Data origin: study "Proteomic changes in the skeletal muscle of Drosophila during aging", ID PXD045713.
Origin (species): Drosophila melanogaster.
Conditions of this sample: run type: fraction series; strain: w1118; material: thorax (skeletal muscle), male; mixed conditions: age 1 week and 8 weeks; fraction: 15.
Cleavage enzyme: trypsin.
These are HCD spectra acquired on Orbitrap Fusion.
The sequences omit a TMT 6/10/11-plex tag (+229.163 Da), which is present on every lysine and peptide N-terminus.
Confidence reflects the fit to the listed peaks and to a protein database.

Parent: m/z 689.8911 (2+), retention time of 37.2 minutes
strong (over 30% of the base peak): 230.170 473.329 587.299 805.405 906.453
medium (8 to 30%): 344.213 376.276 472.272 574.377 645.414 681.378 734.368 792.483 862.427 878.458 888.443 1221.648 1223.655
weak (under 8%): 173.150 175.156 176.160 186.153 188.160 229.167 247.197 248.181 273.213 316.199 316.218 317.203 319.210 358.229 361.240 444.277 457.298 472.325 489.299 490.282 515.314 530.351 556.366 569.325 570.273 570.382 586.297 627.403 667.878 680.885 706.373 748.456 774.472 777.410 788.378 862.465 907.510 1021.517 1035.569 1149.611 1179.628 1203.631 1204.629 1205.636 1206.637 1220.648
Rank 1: NQDFATPK - 99%
Modifications: only the fixed ones
Molecular formula: C56[13C]8H101N13[15N]2O18
Calculated mass: 1377.7658 Da
Error: +1.3 ppm
Species: Drosophila melanogaster
Order not shown by the fragments: none
Peak assignments:
230.170  tag ion
316.218  a1
344.213  b1
376.276  y1
444.277  a2
472.272  b2
473.329  y2
556.366  y3-H2O
570.273  b3-NH3
574.377  y3
587.299  b3
627.403  y4-H2O
645.414  y4
680.885  precursor-H2O(2+)
681.378  precursor-NH3(2+)
706.373  a4
734.368  b4
774.472  y5-H2O
777.410  a5
788.378  b5-NH3
792.483  y5
805.405  b5
878.458  a6
888.443  b6-H2O
906.453  b6
907.510  y6
1035.569  y7